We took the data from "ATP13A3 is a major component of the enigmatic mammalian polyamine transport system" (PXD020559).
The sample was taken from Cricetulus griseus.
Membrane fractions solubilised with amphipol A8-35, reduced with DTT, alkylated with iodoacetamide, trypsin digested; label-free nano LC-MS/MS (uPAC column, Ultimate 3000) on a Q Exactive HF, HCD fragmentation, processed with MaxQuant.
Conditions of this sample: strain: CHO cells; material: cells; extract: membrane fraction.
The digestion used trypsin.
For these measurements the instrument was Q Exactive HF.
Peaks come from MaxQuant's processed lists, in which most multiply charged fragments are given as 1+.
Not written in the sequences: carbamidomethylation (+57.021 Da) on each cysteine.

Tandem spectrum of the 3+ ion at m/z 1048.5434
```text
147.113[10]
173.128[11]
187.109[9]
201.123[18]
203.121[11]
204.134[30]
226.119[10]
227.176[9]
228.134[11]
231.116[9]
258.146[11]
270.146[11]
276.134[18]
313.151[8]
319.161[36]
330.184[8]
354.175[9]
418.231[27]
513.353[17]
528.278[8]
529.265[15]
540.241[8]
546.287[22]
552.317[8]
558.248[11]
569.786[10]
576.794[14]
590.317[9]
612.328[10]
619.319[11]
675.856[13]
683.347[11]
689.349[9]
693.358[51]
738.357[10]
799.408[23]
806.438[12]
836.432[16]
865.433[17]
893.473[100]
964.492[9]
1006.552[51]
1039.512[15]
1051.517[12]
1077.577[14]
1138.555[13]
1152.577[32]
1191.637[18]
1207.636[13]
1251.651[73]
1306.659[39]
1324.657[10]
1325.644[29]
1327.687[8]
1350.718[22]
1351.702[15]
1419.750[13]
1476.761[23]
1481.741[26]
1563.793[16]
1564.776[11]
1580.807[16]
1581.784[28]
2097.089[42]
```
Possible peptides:
1. ISSVQFHPGAQVVMVSGIDNAISLFQVDGK: very strong, 99%
PTMs: none; Elemental formula: C140H223N37O43S; Calculated monoisotopic mass: 3142.6121 Da
Peak assignments:
y1	147.113
a2	173.128
y2-NH3	187.109
b2	201.123
internal VM-CO	203.121
y2	204.134
internal PGA	226.119
internal VQ	228.134
internal VM	231.116
internal SGI	258.146
b3-H2O	270.146
internal QF	276.134
y3	319.161
internal VVM	330.184
internal PGAQ	354.175
y4	418.231
y5-H2O	528.278
y5-NH3	529.265
y5	546.287
internal PGAQVV	552.317
b11(2+)	576.794
b13(2+)	675.856
y6	693.358
b7	799.408
y7	806.438
y8	893.473
y9	1006.552
y10	1077.577
b11	1152.577
y11	1191.637
b12	1251.651
y12	1306.659
b13	1350.718
y13	1419.750
y14	1476.761
b14	1481.741
y15	1563.793
b15	1580.807